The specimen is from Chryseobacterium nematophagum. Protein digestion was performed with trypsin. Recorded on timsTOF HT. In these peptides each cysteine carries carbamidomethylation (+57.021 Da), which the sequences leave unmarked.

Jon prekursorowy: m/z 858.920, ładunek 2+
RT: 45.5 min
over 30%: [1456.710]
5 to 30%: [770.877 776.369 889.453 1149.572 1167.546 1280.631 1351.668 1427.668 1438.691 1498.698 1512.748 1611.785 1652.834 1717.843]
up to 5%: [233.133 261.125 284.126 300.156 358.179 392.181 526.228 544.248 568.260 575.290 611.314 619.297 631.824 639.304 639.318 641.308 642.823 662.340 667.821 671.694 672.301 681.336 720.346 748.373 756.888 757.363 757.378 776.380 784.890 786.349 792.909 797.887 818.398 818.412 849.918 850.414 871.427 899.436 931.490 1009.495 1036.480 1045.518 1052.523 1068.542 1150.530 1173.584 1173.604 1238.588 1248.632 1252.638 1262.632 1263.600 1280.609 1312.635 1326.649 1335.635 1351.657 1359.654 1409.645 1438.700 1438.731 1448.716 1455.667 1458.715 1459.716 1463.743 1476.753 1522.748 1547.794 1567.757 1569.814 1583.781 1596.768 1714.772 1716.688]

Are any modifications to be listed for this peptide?
Modified: yes (oxidation on M1).

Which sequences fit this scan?
1) M[Oxidation]LPGEQNLHIYDLAS (confident)

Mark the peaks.
568.260 = y5 | 681.336 = y6 | 818.398 = y7 | 931.490 = y8 | 1045.518 = y9 | 1173.584 = y10 | 1359.654 = y12 | 1456.710 = y13 | 1569.814 = y14 | 261.125 = b2 | 358.179 = b3 | 544.248 = b5 | 672.301 = b6 | 786.349 = b7 | 899.436 = b8 | 1036.480 = b9 | 1149.572 = b10 | 575.290 = b10²⁺ | 1312.635 = b11 | 1427.668 = b12 | 770.877 = b13²⁺ | 1611.785 = b14 | 642.823 = y11-H2O²⁺ | 1438.700 = y13-H2O | 720.346 = y13-NH3²⁺ | 776.380 = y14-H2O²⁺ | 526.228 = b5-H2O | 1248.632 = b11-CH4SO | 1409.645 = b12-H2O | 1476.753 = b13-CH4SO | 1522.748 = b13-H2O | 1547.794 = b14-CH4SO | 797.887 = b14-NH3²⁺ | 233.133 = a2 | 1583.781 = a14 | 849.918 = p-H2O²⁺ | 850.414 = p-NH3²⁺ | 284.126 = PGE internal | 300.156 = DLA internal | 392.181 = IYD internal